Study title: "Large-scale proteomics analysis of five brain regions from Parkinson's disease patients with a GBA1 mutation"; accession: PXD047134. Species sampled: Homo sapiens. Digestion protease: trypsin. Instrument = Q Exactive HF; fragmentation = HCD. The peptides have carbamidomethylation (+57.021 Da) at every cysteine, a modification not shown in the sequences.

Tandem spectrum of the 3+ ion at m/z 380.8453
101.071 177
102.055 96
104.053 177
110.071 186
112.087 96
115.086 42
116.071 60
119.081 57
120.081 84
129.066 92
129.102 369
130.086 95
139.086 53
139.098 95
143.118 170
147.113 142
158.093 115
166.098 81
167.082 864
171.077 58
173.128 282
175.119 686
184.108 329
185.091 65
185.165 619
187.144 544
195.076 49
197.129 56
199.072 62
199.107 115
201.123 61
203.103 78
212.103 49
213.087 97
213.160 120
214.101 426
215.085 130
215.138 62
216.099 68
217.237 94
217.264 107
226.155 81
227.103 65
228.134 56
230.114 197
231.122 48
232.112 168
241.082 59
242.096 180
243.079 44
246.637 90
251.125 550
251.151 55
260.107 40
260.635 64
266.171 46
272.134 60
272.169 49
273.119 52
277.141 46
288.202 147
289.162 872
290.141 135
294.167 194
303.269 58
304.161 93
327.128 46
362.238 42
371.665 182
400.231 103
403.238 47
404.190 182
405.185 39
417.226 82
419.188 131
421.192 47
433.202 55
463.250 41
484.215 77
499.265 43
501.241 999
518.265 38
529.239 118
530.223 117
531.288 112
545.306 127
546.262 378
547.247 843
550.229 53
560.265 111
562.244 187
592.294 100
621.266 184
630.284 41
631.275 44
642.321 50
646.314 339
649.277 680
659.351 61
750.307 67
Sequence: RHPEAEMDR (prob. 0.90)
Modifications: none | Molecular formula: C45H73N17O16S | Bonds covered: 5 of 8 | Source protein: Rho GTPase-activating protein 32 (ARHGAP32, A7KAX9) | Location: 1830-1838 | Organism: Homo sapiens | Measured neutral mass: 1139.514 Da | Order not fixed by the main ion series: R1-H2, E6-D8
Fragment annotation:
y1 175.119
y4 550.229
y5 621.266
y6 750.307
b2 294.167
b4 2+ 260.635
y1-NH3 158.093
y2-H2O 272.134
y2-NH3 273.119
b2-NH3 277.141
a2 266.171
immonium E 102.055
immonium M 104.053
immonium H 110.071
immonium R-NH3 112.087